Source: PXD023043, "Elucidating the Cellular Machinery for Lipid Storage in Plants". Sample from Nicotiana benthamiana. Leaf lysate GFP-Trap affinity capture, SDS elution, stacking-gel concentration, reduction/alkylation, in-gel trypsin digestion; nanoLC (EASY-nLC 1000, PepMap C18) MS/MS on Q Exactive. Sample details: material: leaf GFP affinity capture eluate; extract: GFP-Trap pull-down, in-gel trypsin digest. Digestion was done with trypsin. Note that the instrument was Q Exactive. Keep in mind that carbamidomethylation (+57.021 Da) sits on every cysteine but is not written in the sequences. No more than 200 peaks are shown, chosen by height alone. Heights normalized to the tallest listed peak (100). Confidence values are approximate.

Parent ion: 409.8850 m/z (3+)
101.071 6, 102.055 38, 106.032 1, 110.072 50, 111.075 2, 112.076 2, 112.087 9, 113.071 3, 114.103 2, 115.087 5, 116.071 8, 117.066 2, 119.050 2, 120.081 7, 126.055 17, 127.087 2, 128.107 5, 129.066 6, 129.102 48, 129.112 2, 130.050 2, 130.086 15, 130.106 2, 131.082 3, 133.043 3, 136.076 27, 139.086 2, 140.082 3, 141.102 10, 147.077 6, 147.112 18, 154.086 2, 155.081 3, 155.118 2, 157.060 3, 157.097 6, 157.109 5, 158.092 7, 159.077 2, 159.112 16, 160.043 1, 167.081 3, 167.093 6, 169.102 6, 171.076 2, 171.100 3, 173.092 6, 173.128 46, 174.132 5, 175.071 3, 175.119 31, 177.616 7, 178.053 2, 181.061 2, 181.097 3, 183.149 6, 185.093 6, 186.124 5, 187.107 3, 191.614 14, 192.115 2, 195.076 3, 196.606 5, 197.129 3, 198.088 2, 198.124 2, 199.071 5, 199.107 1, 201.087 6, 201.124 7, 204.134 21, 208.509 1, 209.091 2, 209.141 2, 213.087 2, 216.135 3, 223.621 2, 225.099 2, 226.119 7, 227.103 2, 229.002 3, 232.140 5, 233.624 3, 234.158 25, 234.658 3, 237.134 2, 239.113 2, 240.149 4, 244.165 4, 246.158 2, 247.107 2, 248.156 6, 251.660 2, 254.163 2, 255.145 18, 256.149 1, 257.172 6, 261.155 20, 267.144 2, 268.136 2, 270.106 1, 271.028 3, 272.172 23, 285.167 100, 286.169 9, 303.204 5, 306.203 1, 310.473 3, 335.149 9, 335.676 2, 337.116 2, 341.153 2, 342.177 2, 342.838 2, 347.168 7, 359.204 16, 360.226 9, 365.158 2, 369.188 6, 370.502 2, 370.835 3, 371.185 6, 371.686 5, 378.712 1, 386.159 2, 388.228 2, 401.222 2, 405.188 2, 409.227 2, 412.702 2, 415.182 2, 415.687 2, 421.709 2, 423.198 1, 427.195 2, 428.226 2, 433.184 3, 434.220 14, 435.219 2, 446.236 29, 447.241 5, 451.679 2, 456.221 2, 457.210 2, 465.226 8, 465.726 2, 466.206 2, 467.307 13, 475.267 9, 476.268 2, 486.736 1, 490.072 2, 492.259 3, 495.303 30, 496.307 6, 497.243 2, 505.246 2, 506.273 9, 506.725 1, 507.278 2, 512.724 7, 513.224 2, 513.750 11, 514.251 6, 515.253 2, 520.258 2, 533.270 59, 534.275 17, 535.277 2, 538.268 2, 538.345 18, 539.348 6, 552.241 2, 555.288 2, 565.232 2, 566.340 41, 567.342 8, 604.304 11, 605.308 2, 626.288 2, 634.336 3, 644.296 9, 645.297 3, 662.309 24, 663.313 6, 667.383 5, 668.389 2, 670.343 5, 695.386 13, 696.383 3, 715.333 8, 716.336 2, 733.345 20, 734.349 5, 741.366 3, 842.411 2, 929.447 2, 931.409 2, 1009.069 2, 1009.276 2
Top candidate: RQPLAESSSPR
Posterior probability: 99%
Mods: none | Molecular formula: C50H86N18O18 | Cleavages seen: 9 of 10 | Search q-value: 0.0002 | Protein match: 11-beta-hydroxysteroid dehydrogenase-like 5 (LOC104245150, A0A1U7YJN0) | Position in protein: 343-353 | Residues whose order the peaks leave open: R1-Q2
Ions assigned: 101.071 -> imm(Q), 102.055 -> imm(E), 112.087 -> imm(R-NH3), 157.109 -> y1-H2O, 158.092 -> y1-NH3, 171.100 -> y3-H2O(2+), 175.119 -> y1, 191.614 -> b3(2+), 192.115 -> b3(2+) 13C, 223.621 -> y4(2+), 248.156 -> b4(2+), 254.163 -> y2-H2O, 255.145 -> y2-NH3, 256.149 -> y2-NH3 13C, 257.172 -> a2, 272.172 -> y2, 285.167 -> b2, 286.169 -> b2 13C, 342.177 -> y3-NH3, 359.204 -> y3, 428.226 -> y4-H2O, 446.236 -> y4, 447.241 -> y4 13C, 467.307 -> a4, 495.303 -> b4, 496.307 -> b4 13C, 533.270 -> y5, 534.275 -> y5 13C, 535.277 -> y5 13C2, 538.345 -> a5, 539.348 -> a5 13C, 566.340 -> b5, 567.342 -> b5 13C, 644.296 -> y6-H2O, 645.297 -> y6-H2O 13C, 662.309 -> y6, 663.313 -> y6 13C, 695.386 -> b6, 696.383 -> b6 13C, 715.333 -> y7-H2O, 716.336 -> y7-H2O 13C, 733.345 -> y7, 734.349 -> y7 13C